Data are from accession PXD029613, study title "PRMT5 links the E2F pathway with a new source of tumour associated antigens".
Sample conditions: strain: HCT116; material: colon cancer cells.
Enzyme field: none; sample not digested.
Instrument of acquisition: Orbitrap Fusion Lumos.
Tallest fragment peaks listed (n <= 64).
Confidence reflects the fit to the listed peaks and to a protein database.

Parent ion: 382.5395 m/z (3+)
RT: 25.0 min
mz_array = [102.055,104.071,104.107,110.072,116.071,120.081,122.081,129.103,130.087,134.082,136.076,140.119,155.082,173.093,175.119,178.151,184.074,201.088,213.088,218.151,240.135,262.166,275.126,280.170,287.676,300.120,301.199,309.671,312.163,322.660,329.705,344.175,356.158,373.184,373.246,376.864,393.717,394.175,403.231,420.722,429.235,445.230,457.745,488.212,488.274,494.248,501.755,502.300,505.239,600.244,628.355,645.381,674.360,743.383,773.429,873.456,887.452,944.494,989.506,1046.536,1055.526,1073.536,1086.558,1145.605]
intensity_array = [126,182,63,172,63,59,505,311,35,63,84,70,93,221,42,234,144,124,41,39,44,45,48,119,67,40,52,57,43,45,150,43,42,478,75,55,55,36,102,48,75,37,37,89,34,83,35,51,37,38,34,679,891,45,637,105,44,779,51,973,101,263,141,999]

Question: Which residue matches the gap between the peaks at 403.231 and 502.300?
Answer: The gap equals 99.069 and corresponds to valine (V), which has a residue mass of 99.068.

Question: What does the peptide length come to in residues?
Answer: The peptide has 9 residues.

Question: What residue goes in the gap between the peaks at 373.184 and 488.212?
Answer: Observed 115.028, residue mass 115.027, matched to aspartate (D).

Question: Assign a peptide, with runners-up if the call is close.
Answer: {"RTDDRVERV": "99%"}

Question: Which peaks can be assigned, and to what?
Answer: 102.055 = immonium E, 322.660 = b5++, 329.705 = y5++, 356.158 = b3-NH3, 373.184 = b3, 376.864 = precursor-NH3+++, 403.231 = y3, 488.212 = b4, 502.300 = y4, 743.383 = b6, 773.429 = y6, 989.506 = y8, 1145.605 = precursor

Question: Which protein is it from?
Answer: Microsomal glutathione S-transferase 1 (MGST1, P10620), residues 64 to 72.